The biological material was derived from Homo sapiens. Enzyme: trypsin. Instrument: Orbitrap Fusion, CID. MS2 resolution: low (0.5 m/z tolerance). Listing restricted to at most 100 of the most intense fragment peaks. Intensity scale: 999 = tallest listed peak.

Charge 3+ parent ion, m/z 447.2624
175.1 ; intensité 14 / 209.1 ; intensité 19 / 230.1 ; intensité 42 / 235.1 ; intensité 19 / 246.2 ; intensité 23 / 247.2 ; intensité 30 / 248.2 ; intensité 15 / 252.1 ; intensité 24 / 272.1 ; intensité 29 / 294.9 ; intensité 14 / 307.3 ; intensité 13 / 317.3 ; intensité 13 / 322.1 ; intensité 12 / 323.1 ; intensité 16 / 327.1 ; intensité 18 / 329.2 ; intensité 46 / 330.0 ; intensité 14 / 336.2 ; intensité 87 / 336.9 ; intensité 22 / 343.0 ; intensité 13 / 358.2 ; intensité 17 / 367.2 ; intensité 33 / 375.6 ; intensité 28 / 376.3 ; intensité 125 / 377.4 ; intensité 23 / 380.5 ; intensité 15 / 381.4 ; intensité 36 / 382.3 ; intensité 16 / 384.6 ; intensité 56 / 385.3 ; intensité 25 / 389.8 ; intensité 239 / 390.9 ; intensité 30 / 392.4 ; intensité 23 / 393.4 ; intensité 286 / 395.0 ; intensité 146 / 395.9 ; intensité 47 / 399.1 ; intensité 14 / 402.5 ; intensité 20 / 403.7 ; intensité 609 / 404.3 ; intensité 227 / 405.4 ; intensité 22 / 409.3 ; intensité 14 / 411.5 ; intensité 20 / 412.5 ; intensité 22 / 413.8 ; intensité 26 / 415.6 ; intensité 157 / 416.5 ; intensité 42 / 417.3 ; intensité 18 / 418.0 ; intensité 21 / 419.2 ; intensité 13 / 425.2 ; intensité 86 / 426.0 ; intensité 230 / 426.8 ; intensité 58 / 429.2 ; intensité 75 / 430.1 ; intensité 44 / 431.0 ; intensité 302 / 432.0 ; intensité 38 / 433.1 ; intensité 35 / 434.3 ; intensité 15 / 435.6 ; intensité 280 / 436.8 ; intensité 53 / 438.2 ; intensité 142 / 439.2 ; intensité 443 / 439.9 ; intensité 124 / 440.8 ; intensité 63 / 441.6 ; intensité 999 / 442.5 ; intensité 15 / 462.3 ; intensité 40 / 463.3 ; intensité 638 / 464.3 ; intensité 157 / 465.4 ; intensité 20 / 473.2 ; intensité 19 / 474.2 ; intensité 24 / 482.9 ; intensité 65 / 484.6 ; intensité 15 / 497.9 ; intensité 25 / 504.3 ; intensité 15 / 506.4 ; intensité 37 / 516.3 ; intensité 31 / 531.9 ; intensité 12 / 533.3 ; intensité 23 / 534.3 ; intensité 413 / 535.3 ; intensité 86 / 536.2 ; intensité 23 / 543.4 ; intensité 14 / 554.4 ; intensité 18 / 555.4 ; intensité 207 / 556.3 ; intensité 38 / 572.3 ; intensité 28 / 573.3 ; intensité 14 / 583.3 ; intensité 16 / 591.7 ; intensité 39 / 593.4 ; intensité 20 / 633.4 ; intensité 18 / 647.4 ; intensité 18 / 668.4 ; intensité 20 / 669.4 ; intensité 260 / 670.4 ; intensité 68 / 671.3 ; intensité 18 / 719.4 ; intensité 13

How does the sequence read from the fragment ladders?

For the precursor at m/z 447.2624 in charge state 3+, the neutral mass is 1338.765 Da.

We read the y series from the C-terminus, starting from water plus a proton (19.018):
y1 376.3: +357.3 = K(+229.16)
y2 463.3: +87.0 = S
y3 534.3: +71.0 = A
Last y ion to MH+: 805.5 = unidentified residues

b series, N-terminal residue first, counted from a proton (1.007):
b1 329.2: +328.2 = V with the terminal +229.16
b3 555.4: +226.2 = a gap that fits E + P, or L/I + L/I (order open)
b4 669.4: +114.0 = N

Given the precursor mass, the b ion at 669.4 and the y ion at 534.3 break bonds that are 137.1 apart: H

These steps get as far as [TMT6plex]-V<226.2>NHASK[TMT6plex], leaving the gaps open.

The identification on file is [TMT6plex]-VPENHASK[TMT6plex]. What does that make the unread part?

226.2 = PE (calculated 226.095)
The whole peptide comes to 1338.766 Da, against 1338.765 measured.

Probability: 0.99
Annotation:
441.6	p-H2O 3+
463.3	y2
403.7	b5 2+
439.2	b6 2+
534.3	y3
393.4	y5 2+
669.4	b4
555.4	b3
464.3	y2 isotope
376.3	y1
336.2	y4 2+
535.3	y3 isotope
670.4	b4 isotope
329.2	b1
556.3	b3 isotope
506.4	y7 2+
377.4	y1 isotope